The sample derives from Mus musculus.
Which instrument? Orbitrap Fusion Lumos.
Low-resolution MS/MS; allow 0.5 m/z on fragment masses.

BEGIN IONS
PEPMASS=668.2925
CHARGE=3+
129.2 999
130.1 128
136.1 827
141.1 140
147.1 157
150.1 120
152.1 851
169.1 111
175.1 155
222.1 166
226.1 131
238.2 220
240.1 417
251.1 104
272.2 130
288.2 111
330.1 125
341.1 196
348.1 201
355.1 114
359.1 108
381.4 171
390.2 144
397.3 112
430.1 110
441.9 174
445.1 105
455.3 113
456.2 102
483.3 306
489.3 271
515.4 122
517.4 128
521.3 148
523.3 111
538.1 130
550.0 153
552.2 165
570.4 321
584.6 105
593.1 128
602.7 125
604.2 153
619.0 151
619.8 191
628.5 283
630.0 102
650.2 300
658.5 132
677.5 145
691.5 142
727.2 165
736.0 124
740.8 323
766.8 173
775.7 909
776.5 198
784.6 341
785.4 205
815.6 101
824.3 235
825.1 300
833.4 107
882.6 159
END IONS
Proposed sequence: EKPAGS(ph)PIRS(ph)SEDVSQR (0.85); EKPAGS(ph)PIRSS(ph)EDVSQR (0.10)
The site of the modification is ambiguous.
PTMs: phosphorylation on S6 and phosphorylation on S10; Chemical formula: C75H129N25O35P2; Theoretical neutral mass: 2001.8558 Da; Mass error: -0.1 ppm; Backbone bonds with an ion: 8 of 16; Taxon: Mus musculus; Order not fixed by the main ion series: E1-P3, A4-G5, P7-E12
Marked peaks for the first candidate:
y2^2	152.1
y1	175.1
b2-18	240.1
b3	355.1
y3	390.2
b5	483.3
y4	489.3
y5	604.2
b6	650.2
y11^2	677.5
y14^2	825.1